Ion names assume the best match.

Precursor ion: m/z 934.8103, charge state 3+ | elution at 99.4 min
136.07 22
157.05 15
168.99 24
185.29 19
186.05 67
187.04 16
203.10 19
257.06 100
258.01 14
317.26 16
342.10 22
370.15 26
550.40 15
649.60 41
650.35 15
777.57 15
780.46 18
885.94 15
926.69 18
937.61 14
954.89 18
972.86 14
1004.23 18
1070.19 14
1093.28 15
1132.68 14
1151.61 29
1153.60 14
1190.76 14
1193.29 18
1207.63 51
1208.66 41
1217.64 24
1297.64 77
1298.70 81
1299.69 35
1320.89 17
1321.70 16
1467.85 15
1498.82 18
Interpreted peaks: 317.26 is y3 +AVK; 780.46 is y6 +HYY; 550.40 is y9^2 +YGV; 1297.64 is y11 +PT; 649.60 is y11^2; 186.05 is b2 +GQ; 257.06 is b3 +A; 370.15 is b4 +I; 168.99 is b2-NH3; 342.10 is a4; 136.07 is imm Y
Call: GQAIVNYMSIVESLPTYGVHYYAVK [90%]
Molecular formula: C130H196N30O37S
Bonds covered: 7 of 24
Source protein: FERM domain-containing protein 4A (Frmd4a, Q8BIE6)
Species: Mus musculus
Observed mass: 2801.409 Da
Stretches of unproven order: G1-Q2, V5-L14, P15-T16, Y17-V19, H20-Y22, A23-K25

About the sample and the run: The origin of the sample is Mus musculus. Conditions of this sample: strain: Swiss; material: brain synaptic membrane fraction; time: postnatal day 15. Enzyme used for proteolysis: trypsin. Recorded with HCD fragmentation (instrument: Orbitrap Fusion). Fragments were measured at unit resolution, so match them within 0.5 m/z.